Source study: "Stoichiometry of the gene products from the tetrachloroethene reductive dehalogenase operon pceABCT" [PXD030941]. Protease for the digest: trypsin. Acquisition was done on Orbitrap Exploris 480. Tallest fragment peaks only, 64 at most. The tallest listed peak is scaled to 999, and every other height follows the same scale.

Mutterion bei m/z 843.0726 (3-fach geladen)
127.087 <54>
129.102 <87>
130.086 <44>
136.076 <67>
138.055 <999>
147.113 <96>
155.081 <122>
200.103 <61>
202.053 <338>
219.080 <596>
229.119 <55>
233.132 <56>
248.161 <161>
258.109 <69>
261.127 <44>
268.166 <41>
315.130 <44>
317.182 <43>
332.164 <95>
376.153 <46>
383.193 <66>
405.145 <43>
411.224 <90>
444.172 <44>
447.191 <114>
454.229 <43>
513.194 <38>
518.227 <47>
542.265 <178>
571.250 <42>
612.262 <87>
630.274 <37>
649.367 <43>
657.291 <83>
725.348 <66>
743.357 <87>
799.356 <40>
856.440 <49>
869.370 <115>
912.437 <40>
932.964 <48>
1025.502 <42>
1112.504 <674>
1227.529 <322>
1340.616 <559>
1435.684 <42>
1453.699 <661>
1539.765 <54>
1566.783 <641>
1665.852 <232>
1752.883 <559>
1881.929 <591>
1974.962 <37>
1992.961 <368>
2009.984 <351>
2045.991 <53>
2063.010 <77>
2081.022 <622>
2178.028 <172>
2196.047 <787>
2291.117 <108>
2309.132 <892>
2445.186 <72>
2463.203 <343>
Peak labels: {"147.113": "y1 +K", "248.161": "y2 +T", "411.224": "y3 +Y", "542.265": "y4 +M", "657.291": "y5 +D", "869.370": "y7 +PD", "1112.504": "y9 +SR", "1227.529": "y10 +D", "1340.616": "y11 +L", "1453.699": "y12 +I", "1566.783": "y13 +I", "1665.852": "y14 +V", "1752.883": "y15 +S", "1881.929": "y16 +E", "2009.984": "y17 +Q", "2081.022": "y18 +A", "2196.047": "y19 +D", "2309.132": "y20 +L", "219.080": "b2 +AM[+15.9949]", "332.164": "b3 +L", "447.191": "b4 +D", "518.227": "b5 +A", "129.102": "y1-H2O", "130.086": "y1-NH3", "1435.684": "y12-H2O", "1992.961": "y17-NH3", "2063.010": "y18-H2O", "2178.028": "y19-H2O", "2291.117": "y20-H2O", "155.081": "b2-CH4SO", "268.166": "b3-CH4SO", "383.193": "b4-CH4SO", "454.229": "b5-CH4SO", "200.103": "int(AQ)", "229.119": "int(LD)", "233.132": "int(M[+15.9949]L-CO)", "258.109": "int(QE)", "261.127": "int(M[+15.9949]L)", "315.130": "int(DAQ)", "376.153": "int(M[+15.9949]LD)", "444.172": "int(DAQE)", "136.076": "imm(Y)"}
Matches:
  AM[+15.9949]LDAQESVIILDSRPDDMYTK: secure, 99%
Modified residues: oxidation on M2
Chemical formula: C107H175N27O39S2
Monoisotopic mass: 2526.1982 Da
Error: -0.9 ppm
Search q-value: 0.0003
Residues the ladder does not order: A1-M2, S14-R15, P16-D17